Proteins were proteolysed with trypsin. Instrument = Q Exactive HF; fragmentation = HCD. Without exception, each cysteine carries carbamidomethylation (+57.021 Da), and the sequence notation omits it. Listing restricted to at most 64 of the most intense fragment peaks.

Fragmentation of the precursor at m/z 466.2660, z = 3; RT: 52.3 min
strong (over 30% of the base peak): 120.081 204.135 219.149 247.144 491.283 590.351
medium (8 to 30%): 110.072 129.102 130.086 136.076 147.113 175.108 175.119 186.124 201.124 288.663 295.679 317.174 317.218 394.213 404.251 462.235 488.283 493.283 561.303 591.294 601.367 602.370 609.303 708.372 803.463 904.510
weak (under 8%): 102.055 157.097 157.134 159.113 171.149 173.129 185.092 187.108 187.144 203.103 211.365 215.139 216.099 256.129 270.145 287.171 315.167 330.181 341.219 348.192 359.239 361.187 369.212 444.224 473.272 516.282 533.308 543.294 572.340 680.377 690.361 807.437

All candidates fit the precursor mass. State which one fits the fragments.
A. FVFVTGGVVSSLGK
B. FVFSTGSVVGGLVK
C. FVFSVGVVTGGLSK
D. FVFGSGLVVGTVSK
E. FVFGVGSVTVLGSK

Option A: FVFVTGGVVSSLGK.

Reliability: high
Ions assigned:
ion	m/z
y1	147.113
y2	204.135
y3	317.218
y3^2	159.113
y4	404.251
y5	491.283
y6	590.351
y6^2	295.679
y9	803.463
y10	904.510
b2	247.144
b3	394.213
b4	493.283
b7	708.372
b8	807.437
y1-H2O	129.102
y1-NH3	130.086
y2-H2O	186.124
y2-NH3	187.108
y5-H2O	473.272
y6-H2O	572.340
b7-H2O	690.361
a2	219.149
a7	680.377
internal GV	157.097
internal VT-CO	173.129
internal VT	201.124
internal TGG	216.099
internal VTGG	315.167
internal FVT-H2O	330.181
internal FVT	348.192
immonium F	120.081